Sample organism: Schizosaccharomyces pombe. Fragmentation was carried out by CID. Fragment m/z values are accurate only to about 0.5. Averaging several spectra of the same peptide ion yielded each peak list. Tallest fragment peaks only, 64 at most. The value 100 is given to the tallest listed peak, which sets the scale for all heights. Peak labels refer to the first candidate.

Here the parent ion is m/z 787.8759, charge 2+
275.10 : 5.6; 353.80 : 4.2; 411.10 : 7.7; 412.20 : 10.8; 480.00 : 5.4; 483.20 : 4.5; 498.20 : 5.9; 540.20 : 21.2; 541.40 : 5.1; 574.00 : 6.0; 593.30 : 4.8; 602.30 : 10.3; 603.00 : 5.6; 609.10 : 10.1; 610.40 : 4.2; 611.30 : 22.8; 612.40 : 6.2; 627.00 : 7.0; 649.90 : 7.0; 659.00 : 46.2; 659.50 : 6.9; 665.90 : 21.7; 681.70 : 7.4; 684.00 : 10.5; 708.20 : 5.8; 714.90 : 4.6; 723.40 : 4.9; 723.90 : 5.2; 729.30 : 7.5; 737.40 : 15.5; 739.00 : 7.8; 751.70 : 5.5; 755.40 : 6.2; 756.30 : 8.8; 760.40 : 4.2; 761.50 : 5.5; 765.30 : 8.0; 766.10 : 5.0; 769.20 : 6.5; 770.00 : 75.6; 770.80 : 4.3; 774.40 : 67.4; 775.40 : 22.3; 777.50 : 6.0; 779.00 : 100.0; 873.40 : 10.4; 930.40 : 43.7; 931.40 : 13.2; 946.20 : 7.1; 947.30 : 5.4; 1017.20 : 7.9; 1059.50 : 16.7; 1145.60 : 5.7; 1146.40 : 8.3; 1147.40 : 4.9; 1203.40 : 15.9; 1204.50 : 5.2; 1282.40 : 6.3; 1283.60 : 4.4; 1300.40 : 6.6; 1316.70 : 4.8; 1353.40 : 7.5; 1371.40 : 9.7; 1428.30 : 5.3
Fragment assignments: y3 275.10 | y4 412.20 | y5 483.20 | y6 540.20 | y7 611.30 | y8 774.40 | y9 873.40 | y10 930.40 | y11 1059.50 | y12 1146.40 | y13 1203.40 | y13 2+ 602.30 | y14 1316.70 | y14 2+ 659.00 | y15 2+ 723.40 | b13 1300.40 | y8-H2O 756.30 | b4-H2O 411.10 | b5-H2O 498.20 | prec-H2O 2+ 779.00 | y7 M+1 612.40 | y8 M+1 775.40 | y10 M+1 931.40 | y12 M+1 1147.40 | y13 M+1 1204.50
Best hit: EELGSEGVYAGAHAGK
Posterior probability: 99%
Mods: none | Chemical formula: C67H103N19O25 | Matched intensity: 58% | Organism: Schizosaccharomyces pombe